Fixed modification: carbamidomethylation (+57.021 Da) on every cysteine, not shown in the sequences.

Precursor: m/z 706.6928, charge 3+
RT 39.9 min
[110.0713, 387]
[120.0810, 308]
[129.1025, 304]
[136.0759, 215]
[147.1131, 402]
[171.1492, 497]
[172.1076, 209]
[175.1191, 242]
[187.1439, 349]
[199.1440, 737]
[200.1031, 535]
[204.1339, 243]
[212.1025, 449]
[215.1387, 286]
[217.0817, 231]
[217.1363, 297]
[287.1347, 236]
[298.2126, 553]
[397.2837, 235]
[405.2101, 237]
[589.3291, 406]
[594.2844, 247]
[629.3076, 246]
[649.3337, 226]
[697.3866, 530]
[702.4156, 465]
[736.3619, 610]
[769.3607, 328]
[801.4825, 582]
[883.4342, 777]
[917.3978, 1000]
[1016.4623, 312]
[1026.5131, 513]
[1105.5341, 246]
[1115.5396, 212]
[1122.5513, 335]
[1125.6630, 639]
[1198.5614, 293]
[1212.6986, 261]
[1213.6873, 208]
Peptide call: LIHVAGNDSTNIFSACASIK (fairly confident)
Modifications: only the fixed ones | Formula: C91H148N26O30S | Theoretical neutral mass: 2117.0575 Da | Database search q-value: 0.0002 | Protein's organism: Bos taurus
Annotation: [(110.0713, "imm H"), (120.0810, "imm F"), (129.1025, "y1-H2O"), (147.1131, "y1"), (649.3337, "y6"), (736.3619, "y7"), (883.4342, "y8"), (1105.5341, "b11-NH3"), (1122.5513, "b11")]

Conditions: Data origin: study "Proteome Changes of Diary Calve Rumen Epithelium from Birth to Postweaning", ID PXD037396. This one is from Bos taurus. The study follows how the rumen epithelium of dairy calves changes in protein make-up from birth to after weaning. Male Holstein calves were sampled at day 0, 30, 60 and 90 of age, five per age. Their rumen epithelium was profiled by label-free shotgun proteomics. Sample conditions: strain: Holstein; material: rumen epithelium. Cleaved with trypsin. For these measurements the instrument was Q Exactive HF and fragmentation was done by HCD.